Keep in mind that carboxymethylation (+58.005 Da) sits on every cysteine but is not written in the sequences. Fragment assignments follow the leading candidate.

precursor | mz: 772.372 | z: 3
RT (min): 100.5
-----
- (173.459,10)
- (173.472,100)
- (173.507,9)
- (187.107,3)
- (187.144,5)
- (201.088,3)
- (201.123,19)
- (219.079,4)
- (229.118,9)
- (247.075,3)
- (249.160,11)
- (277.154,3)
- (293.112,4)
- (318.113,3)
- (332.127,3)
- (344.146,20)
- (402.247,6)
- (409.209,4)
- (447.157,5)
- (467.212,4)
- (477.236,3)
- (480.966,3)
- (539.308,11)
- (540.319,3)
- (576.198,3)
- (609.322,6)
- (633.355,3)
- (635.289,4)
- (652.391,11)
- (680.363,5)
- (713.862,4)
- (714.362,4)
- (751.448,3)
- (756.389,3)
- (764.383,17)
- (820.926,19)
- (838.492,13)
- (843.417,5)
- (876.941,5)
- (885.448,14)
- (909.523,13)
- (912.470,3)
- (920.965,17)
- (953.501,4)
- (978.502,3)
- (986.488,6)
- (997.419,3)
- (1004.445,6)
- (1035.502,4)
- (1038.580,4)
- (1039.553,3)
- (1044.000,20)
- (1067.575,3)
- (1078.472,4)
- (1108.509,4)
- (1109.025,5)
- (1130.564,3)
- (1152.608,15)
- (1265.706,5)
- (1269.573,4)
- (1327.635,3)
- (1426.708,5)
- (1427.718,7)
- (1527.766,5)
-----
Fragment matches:
402.247: y3
539.308: y4
652.391: y5
838.492: y7
909.523: y8
1038.580: y9
1152.608: y10
1265.706: y11
633.355: y11++
1426.708: y12
713.862: y12++
1527.766: y13
764.383: y13++
820.926: y14++
885.448: y15++
920.965: y16++
986.488: y17++
1044.000: y18++
1108.509: y19++
229.118: b2
344.146: b3
876.941: y15-NH3++
201.123: a2
187.107: int SV
201.088: int AE
219.079: int DM-CO
247.075: int DM
318.113: int DMA
332.127: int MAE
447.157: int EDMA
714.362: y12++ isotope
1427.718: y12 isotope
Peptide matches:
  VEDMAELTCLNEASVLHNLR (99%)
Mods: only the fixed ones; Calculated mass: 2314.0933 Da; Share of listed intensity explained: 54%; Cleavages seen: 16 of 19; Order not shown by the fragments: S14-V15, N18-R20

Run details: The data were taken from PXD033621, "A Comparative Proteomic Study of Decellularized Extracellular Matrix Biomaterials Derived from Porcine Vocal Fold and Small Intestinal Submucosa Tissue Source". Sample: Sus scrofa. The study compares the proteomes of decellularized extracellular matrix (dECM) biomaterials from two porcine tissue sources. Native vocal fold tissue, vocal fold dECM, and a commercial small intestinal submucosa dECM were each analysed in six runs. Sample details: material: vocal fold; treatment: native (not decellularized). For digestion, trypsin was used. These spectra were measured on Orbitrap Fusion.